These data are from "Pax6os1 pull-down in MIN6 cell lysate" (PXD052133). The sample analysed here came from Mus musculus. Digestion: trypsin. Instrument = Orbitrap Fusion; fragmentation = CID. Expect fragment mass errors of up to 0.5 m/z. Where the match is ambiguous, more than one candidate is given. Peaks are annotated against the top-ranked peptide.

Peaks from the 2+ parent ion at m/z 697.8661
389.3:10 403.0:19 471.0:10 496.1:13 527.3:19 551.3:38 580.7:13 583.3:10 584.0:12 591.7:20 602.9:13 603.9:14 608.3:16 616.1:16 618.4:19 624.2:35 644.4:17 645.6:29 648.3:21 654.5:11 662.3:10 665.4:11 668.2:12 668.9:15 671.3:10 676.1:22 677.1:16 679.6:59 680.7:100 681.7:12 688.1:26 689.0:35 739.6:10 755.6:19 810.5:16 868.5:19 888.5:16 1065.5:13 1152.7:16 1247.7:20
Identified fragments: no ion series assigned
Peptide call: no reliable match